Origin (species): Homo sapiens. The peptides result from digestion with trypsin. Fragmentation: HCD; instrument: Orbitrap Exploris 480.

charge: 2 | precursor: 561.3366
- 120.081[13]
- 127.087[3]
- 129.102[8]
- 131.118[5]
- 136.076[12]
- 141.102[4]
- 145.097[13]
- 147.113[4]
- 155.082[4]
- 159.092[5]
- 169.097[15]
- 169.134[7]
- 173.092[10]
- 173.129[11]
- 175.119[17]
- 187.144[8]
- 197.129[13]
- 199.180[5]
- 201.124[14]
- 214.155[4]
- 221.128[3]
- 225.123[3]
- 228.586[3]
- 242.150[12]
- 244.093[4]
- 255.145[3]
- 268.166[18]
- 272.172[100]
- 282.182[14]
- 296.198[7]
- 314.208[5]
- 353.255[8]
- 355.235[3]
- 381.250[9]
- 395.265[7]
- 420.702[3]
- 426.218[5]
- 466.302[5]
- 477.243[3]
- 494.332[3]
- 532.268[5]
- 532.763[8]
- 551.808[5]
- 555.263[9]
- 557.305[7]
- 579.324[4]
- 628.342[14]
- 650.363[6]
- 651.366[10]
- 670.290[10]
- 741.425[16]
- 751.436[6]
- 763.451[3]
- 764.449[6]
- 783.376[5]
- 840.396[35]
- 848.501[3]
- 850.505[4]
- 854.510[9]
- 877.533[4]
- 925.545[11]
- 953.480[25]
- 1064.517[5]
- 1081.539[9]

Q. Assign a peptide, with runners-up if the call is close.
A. VPAILAGLDPR
Estimated probability: 0.99
Next best: none found

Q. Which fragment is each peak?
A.
a2: 169.134
y1: 175.119
b2: 197.129
int. LAG: 242.150
y2-NH3: 255.145
b3: 268.166
y2: 272.172
int. PAI: 282.182
a4: 353.255
int. ILAG: 355.235
b4: 381.250
int. PAIL: 395.265
int. PAILA: 466.302
b5: 494.332
y5: 557.305
y6: 628.342
y7: 741.425
b9: 850.505
y8: 854.510
y9: 925.545
Probable second peptide in the scan: ATLSLLQLGLDEHNR, charge 3, m/z 560.64; its peaks: b2 173.092, y3 426.218, y4 555.263, y5 670.290, y6 783.376, y7 840.396, y8 953.480, y9 1081.539